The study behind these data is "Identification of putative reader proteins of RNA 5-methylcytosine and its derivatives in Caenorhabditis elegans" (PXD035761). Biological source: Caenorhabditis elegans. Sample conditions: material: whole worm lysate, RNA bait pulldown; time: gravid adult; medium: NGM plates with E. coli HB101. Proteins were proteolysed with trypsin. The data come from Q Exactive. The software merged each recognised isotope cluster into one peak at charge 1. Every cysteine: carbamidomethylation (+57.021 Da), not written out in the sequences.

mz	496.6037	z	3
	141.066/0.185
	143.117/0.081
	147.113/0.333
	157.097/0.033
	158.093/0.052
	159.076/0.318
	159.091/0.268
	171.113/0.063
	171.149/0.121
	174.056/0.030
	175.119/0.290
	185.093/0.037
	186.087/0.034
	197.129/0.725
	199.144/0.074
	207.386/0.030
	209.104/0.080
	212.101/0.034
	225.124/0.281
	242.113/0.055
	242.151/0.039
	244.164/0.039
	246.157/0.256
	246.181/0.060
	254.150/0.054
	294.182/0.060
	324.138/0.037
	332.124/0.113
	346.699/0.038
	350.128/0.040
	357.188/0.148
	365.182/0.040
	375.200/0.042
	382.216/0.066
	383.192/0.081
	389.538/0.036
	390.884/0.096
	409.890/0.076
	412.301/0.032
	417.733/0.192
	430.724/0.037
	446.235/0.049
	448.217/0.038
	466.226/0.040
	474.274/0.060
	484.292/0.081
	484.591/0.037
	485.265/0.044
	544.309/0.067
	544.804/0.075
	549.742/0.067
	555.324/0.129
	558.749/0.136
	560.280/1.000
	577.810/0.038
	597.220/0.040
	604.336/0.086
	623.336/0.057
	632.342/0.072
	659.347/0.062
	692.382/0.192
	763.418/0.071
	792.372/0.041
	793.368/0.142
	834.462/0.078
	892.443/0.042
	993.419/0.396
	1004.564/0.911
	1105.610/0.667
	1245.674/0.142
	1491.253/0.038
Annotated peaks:
147.113 → y1
246.181 → y2
484.292 → y4
555.324 → y5
692.382 → y6
346.699 → y6²⁺
763.418 → y7
382.216 → y7²⁺
834.462 → y8
417.733 → y8²⁺
474.274 → y9²⁺
1004.564 → y10
1105.610 → y11
632.342 → y13²⁺
225.124 → b2
383.192 → b4
544.309 → y11-H2O²⁺
1245.674 → y13-H2O
623.336 → y13-H2O²⁺
365.182 → b4-H2O
466.226 → b5-H2O
197.129 → a2
254.150 → a3
141.066 → int(GT-H2O)
143.117 → int(LG-CO)
159.076 → int(GT)
171.113 → int(LG)
209.104 → int(AH)
242.151 → int(GLA)
Peptide candidates: {"(-17.03)-QLGTTGLAAHAHTVK": "99%"}
Modified residues: cyclisation to pyroglutamate on the N-terminus; Chemical formula: C65H106N20O20; Error: +0.0 ppm; Protein: ABC transporter domain-containing protein (abcf-1, Q19554); Taxon: Caenorhabditis elegans; Stretches of unproven order: Q1-L2, G3-T4, H12-T13